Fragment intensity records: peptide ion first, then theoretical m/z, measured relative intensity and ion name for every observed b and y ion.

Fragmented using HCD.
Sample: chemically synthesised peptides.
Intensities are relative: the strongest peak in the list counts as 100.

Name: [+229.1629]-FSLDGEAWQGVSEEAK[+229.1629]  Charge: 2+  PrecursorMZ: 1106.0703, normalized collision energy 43
376.276 59 y1
377.239 74 b1
447.313 53 y2
464.271 76 b2
576.355 28 y3
577.355 25 b3
692.382 100 b4
705.398 12 y4
749.403 23 b5
792.430 29 y5
878.446 66 b6
891.498 6 y6
948.520 20 y7
949.483 39 b7
1076.578 5 y8
1135.562 9 b8
1262.658 3 y9
1263.621 6 b9
1320.642 5 b10
1419.711 2 b11

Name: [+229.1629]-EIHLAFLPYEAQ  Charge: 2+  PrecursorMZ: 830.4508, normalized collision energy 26
147.076 11 y1
218.114 10 y2
347.156 4 y3
359.213 2 b1
470.776 38 b6++
472.297 4 b2
510.219 2 y4
527.318 34 b7++
575.845 11 b8++
607.272 81 y5
609.356 9 b3
657.376 15 b9++
720.356 13 y6
721.898 59 b10++
757.416 46 b11++
793.477 21 b5
867.425 2 y7
938.462 1 y8
940.545 40 b6
1053.629 100 b7
1313.745 4 b9
1442.788 4 b10
1513.825 2 b11

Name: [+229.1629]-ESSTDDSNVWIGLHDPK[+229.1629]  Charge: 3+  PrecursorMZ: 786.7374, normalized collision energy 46
359.213 19 b1
376.276 27 y1
446.245 12 b2
473.328 100 y2
533.277 12 b3
588.355 4 y3
634.325 8 b4
725.414 1 y4
749.352 23 b5
864.378 35 b6
895.520 1 y6
951.410 13 b7
1065.453 25 b8
1164.522 4 b9

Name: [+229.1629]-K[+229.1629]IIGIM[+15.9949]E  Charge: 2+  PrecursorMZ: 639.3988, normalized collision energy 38
148.060 4 y1
295.096 24 y2
408.180 2 y3
435.812 100 b4++
465.201 1 y4
492.355 86 b5++
565.872 18 b6++
578.285 1 y5
587.428 22 b1
700.512 13 b2
813.596 9 b3
870.618 19 b4
983.702 8 b5

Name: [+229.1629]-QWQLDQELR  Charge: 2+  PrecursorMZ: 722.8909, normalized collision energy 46
175.119 98 y1
288.203 72 y2
358.229 100 b1
417.246 5 y3
544.308 40 b2
545.304 54 y4
660.331 8 y5
672.367 43 b3
773.415 5 y6
785.451 7 b4
900.478 26 b5
901.474 9 y7
1028.536 3 b6
1087.553 5 y8

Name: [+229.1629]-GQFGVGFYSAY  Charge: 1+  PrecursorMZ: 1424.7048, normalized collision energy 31
287.192 15 b1
415.250 50 b2
562.319 47 b3
619.340 100 b4
718.409 76 b5
775.430 80 b6
922.498 89 b7
1085.562 60 b8
1172.594 56 b9
1243.631 38 b10

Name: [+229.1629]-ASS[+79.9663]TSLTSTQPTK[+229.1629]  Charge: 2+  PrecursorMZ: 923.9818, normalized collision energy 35
301.207 30 b1
376.276 48 y1
388.239 17 b2
477.323 7 y2
574.376 100 y3
702.435 11 y4
803.482 6 y5
890.514 13 y6
991.562 11 y7
1104.646 4 y8
1191.678 7 y9
1292.726 5 y10

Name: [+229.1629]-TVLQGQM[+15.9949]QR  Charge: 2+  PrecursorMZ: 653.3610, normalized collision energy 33
175.119 83 y1
303.178 25 y2
331.218 88 b1
430.286 95 b2
543.370 100 b3
635.293 49 y5
671.429 91 b4
728.450 28 b5
763.352 34 y6
856.509 76 b6
876.436 47 y7
975.504 34 y8
1003.544 9 b7
1131.603 14 b8